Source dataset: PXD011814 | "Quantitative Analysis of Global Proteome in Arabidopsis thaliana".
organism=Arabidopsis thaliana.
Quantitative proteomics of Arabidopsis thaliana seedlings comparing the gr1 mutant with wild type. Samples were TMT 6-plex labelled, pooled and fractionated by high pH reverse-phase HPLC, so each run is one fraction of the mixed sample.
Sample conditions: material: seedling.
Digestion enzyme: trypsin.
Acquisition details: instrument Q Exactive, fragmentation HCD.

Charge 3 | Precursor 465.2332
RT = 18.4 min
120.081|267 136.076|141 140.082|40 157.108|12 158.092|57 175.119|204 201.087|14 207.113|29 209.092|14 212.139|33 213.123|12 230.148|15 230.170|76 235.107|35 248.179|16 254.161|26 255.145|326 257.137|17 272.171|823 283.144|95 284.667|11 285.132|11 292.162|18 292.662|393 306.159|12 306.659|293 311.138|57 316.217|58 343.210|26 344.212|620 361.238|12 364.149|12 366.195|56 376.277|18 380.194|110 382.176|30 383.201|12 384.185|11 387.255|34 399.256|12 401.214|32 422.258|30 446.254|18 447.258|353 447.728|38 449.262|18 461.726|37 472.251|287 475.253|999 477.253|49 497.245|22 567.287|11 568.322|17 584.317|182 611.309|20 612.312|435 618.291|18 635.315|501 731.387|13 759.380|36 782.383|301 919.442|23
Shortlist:
  (tmt)-NMHFYAEPR | almost certain
Molecular formula: C60[13C]4H93N16[15N]O16S
Matched intensity: 88%
Bond coverage: 8 of 8
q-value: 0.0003
Observed mass: 1392.678 Da
Peak annotations:
120.081|267[imm(F)] 136.076|141[imm(Y)] 140.082|40[none] 157.108|12[y(1)-H2O] 158.092|57[y(1)-NH3] 175.119|204[y(1)] 201.087|14[internal-AE] 207.113|29[internal-YA-CO] 209.092|14[none] 212.139|33[none] 213.123|12[none] 230.148|15[none] 230.170|76[intact tag] 235.107|35[internal-YA] 248.179|16[none] 254.161|26[y(2)-H2O] 255.145|326[y(2)-NH3] 257.137|17[internal-HF-CO] 272.171|823[y(2)] 283.144|95[internal-FY-CO] 284.667|11[none] 285.132|11[internal-HF] 292.162|18[none] 292.662|393[none] 306.159|12[none] 306.659|293[b(3)²⁺] 311.138|57[internal-FY] 316.217|58[a(1)] 343.210|26[none] 344.212|620[b(1)] 361.238|12[none] 364.149|12[internal-YAE] 366.195|56[none] 376.277|18[none] 380.194|110[b(4)²⁺] 382.176|30[internal-FYA] 383.201|12[y(3)-H2O] 384.185|11[y(3)-NH3] 387.255|34[none] 399.256|12[none] 401.214|32[y(3)] 422.258|30[none] 446.254|18[none] 447.258|353[a(2)] 447.728|38[none] 449.262|18[none] 461.726|37[b(5)²⁺] 472.251|287[y(4)] 475.253|999[b(2)] 477.253|49[none] 497.245|22[b(6)²⁺] 567.287|11[none] 568.322|17[none] 584.317|182[a(3)] 611.309|20[none] 612.312|435[b(3)] 618.291|18[y(5)-NH3] 635.315|501[y(5)] 731.387|13[a(4)] 759.380|36[b(4)] 782.383|301[y(6)] 919.442|23[y(7)]